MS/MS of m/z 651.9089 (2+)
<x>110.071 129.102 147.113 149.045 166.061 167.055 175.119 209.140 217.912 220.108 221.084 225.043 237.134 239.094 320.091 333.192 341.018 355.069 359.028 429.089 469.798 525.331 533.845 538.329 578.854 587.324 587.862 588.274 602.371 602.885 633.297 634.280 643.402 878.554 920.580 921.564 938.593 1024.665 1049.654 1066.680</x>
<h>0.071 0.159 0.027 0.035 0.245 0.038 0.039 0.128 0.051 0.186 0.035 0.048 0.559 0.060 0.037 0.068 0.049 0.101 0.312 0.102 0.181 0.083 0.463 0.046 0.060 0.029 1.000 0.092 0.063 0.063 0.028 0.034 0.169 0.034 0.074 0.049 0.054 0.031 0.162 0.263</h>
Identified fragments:
147.113 y1
1066.680 y9
533.845 y9++
602.371 y10++
237.134 b2
578.854 b10++
129.102 y1-H2O
1049.654 y9-NH3
525.331 y9-NH3++
209.140 a2
643.402 precursor-NH3++
110.071 imm(H)
Assignment: VHPAVVIRQRK
ID confidence: highly likely, 90%
Molecular formula: C58H103N21O13
Intensity explained: 41%
Bond coverage: 3 of 10
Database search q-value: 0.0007
Protein: Large ribosomal subunit protein uL14 (Rpl23, P62830)
Taxon: Mus musculus
Measured neutral mass: 1301.803 Da

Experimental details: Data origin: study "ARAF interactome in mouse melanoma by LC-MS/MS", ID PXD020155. The sample was obtained from Mus musculus. Conditions of this sample: strain: NRAS-mutated mouse melanoma cells; material: cultured melanoma cells; medium: HAM F-12 with 10% fetal bovine serum; extract: anti-ARAF immunoprecipitation, on-bead tryptic digest. Enzyme used for proteolysis: trypsin. Acquired on Q Exactive HF-X with HCD.